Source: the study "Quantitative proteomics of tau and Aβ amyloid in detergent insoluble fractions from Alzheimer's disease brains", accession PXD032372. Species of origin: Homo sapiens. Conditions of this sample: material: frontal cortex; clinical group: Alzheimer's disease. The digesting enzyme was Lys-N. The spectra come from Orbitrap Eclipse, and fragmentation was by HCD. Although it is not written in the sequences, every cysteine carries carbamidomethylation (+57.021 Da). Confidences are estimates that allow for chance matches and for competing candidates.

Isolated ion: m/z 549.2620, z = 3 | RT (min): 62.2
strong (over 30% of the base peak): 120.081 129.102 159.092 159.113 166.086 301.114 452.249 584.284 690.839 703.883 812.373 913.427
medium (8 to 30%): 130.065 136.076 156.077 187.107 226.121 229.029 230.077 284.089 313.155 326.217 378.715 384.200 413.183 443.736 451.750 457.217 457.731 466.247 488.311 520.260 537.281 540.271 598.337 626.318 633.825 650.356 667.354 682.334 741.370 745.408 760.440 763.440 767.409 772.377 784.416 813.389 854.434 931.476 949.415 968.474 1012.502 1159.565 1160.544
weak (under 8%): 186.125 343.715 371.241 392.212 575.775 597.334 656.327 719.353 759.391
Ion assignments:
156.077,y1
626.318,y5
812.373,y7
913.427,y8
457.217,y8^2
1012.502,y9
1159.565,y10
187.107,b2
159.113,a2
301.114,internal NDA
120.081,immonium F
159.092,immonium W
Assignment: SVNDAFVTGEWGRAH
Match probability: 0.99
Elemental formula: C72H104N22O23
Calculated mass: 1644.7645 Da
Precursor mass error: -0.2 ppm
Explained intensity: 33%
Bond coverage: 7 of 14
Protein: Peroxiredoxin-5, mitochondrial (PRDX5, P30044)
Taxon: Homo sapiens
Precursor neutral mass: 1644.764 Da
Termini: one end was not made by the enzyme
Order taken from the database: S1-V2, N3-A5, G9-E10, W11-A14